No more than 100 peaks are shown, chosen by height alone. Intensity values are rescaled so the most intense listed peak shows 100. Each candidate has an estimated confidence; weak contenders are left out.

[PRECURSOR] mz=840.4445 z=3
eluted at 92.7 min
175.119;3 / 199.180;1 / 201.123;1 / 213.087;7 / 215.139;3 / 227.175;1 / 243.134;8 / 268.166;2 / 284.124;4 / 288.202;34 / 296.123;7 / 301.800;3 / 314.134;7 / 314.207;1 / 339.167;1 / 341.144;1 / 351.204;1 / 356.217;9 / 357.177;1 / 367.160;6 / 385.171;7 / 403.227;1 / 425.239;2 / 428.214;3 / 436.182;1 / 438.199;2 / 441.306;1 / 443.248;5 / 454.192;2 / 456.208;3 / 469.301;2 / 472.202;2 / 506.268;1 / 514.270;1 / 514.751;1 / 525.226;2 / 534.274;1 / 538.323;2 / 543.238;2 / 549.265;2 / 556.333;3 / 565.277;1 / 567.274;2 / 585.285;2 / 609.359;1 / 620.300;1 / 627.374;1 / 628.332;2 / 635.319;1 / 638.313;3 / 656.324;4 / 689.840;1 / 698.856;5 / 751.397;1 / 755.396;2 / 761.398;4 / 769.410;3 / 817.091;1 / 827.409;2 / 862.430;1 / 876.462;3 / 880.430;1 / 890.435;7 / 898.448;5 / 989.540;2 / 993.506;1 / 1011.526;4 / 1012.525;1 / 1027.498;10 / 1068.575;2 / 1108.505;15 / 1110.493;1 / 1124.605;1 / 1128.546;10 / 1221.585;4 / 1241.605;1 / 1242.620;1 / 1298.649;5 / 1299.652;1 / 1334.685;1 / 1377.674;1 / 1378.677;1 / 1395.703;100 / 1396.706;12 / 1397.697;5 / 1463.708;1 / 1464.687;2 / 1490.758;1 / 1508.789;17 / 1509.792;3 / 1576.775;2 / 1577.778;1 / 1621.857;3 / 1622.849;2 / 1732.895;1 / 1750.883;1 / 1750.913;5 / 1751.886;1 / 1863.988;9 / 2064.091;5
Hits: {"APDTASLIEILPGLTHEQVMDLR": "99%"}
Modifications: none | Protein match: Annexin (SMACR_05029, A0A8S9A6D9) | Protein positions: 132-154 | Taxon: Sordaria macrospora | Neutral mass: 2518.312 Da | Order taken from the database: A1-D3, G13-L14, Q18-V19
Assignments: 175.12 = y1 | 199.18 = internal-LI-CO | 201.12 = internal-SL | 213.09 = internal-PD | 215.14 = internal-LT | 227.18 = internal-LI | 243.13 = internal-IE | 268.17 = internal-LPG | 284.12 = b3 | 288.20 = y2 | 296.12 = internal-PDT-H2O | 314.13 = internal-PDT | 314.21 = internal-SLI | 356.22 = internal-LIE | 357.18 = a4 | 367.16 = b4-H2O | 385.17 = b4 | 403.23 = y3 | 428.21 = a5 | 438.20 = b5-H2O | 443.25 = internal-SLIE | 456.21 = b5 | 469.30 = internal-LIEI | 472.20 = internal-PDTAS | 506.27 = internal-PGLTH | 525.23 = b6-H2O | 534.27 = y4 | 543.24 = b6 | 585.29 = internal-PDTASL | 628.33 = a7 | 638.31 = b7-H2O | 656.32 = b7 | 689.84 = y12-NH3++ | 751.40 = b8-H2O | 761.40 = y6 | 769.41 = b8 | 880.43 = b9-H2O | 890.44 = y7 | 898.45 = b9 | 1011.53 = b10 | 1012.53 = b10 13C | 1027.50 = y8 | 1124.61 = b11 | 1128.55 = y9 | 1298.65 = y11 | 1299.65 = y11 13C | 1395.70 = y12 | 1396.71 = y12 13C | 1397.70 = y12 13C2 | 1508.79 = y13 | 1509.79 = y13 13C | 1621.86 = y14 | 1622.85 = y14 13C | 1732.90 = y15-H2O | 1750.91 = y15 | 1863.99 = y16 | 2064.09 = y18

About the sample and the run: organism=Sordaria macrospora. Sample details: strain: R19027 (wild type); genotype: wild type; genome: PRJNA391581; material: mycelium; time: 7 days; medium: BMM liquid medium; method: trypsin digestion, pH 8. Proteins were digested with trypsin.